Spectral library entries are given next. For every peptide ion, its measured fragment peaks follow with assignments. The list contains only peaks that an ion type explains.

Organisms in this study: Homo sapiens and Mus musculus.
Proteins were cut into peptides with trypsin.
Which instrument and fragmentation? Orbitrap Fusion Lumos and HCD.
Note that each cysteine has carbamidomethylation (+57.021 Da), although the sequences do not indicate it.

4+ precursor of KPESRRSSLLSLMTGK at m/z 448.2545
[147.113, 12%] y1+; [186.124, 5%] y2-H2O+; [204.135, 15%] y2+; [305.182, 21%] y3+; [414.571, 3%] b11+++
[416.231, 7%] y15++++; [416.482, 5%] y15++++ isotope; [418.212, 3%] y4-H2O+; [436.223, 22%] y4+; [443.999, 19%] parent-NH3++++
[444.249, 20%] parent-NH3++++ isotope; [479.274, 11%] y13+++; [512.781, 7%] b9-NH3++; [521.294, 7%] b9++; [548.635, 11%] b15+++
[548.968, 14%] b15+++ isotope; [554.639, 100%] y15+++; [569.323, 7%] b10-NH3++; [577.836, 6%] b10++; [612.346, 15%] b11-H2O++
[612.842, 21%] b11-NH3++; [621.352, 15%] b11++; [636.339, 9%] y6+; [669.381, 12%] b12-NH3++; [677.894, 14%] b12++
[743.414, 3%] b13++; [743.914, 4%] b13++ isotope
Chance of being right: 99%

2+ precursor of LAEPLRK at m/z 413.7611
[147.113, 8%] y1+; [157.134, 38%] a2+; [173.092, 4%] int(AE-CO); [185.129, 42%] b2+; [201.087, 8%] int(AE)
[257.179, 9%] y4++; [303.214, 3%] y2+; [312.695, 32%] y5-H2O++; [314.172, 4%] b3+; [357.219, 6%] y6++
[367.245, 3%] int(PLR); [416.299, 3%] y3+; [496.287, 5%] int(EPLR); [496.325, 4%] y4-NH3+; [513.351, 100%] y4+
[624.383, 9%] y5-H2O+; [642.393, 59%] y5+; [695.420, 4%] y6-H2O+; [713.430, 58%] y6+
Chance of being right: 99%

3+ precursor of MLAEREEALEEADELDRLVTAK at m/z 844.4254
[147.113, 66%] y1+; [217.137, 42%] a2+; [218.150, 51%] y2+; [319.198, 62%] y3+; [344.230, 38%] y6++
[522.807, 40%] y9++; [615.839, 27%] y11++; [838.422, 24%] parent-H2O+++; [859.397, 22%] b7+; [930.436, 51%] b8+
[1000.965, 33%] b17++; [1043.518, 51%] b9+; [1057.502, 28%] b18++; [1107.042, 67%] b19++; [1107.542, 100%] b19++ isotope
[1135.558, 23%] y20-NH3++; [1144.571, 31%] a10+; [1148.560, 20%] b20-H2O++; [1157.565, 34%] b20++; [1159.633, 32%] y10+
[1172.562, 39%] b10+; [1193.083, 47%] b21++; [1193.582, 87%] b21++ isotope; [1230.666, 26%] y11+; [1301.603, 24%] b11+
[1487.665, 39%] b13+; [1844.815, 18%] b16+; [1845.821, 24%] b16+ isotope
Chance of being right: 99%

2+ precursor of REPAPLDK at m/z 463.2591
[147.113, 43%] y1+; [209.093, 4%] int(EP-H2O); [227.102, 3%] int(EP); [244.129, 10%] y2-H2O+; [245.113, 7%] y2-NH3+
[262.140, 55%] y2+; [269.125, 4%] b2-NH3+; [276.151, 12%] b5++; [286.151, 11%] b2+; [326.171, 26%] int(PLD)
[383.203, 3%] b3+; [426.246, 13%] a4+; [437.214, 3%] b4-NH3+; [454.241, 100%] b4+; [472.277, 21%] y4+
[551.296, 5%] b5+; [636.383, 51%] a6+; [640.365, 11%] y6+; [664.378, 68%] b6+; [762.379, 6%] b7-NH3+
[779.404, 99%] b7+
Chance of being right: 99%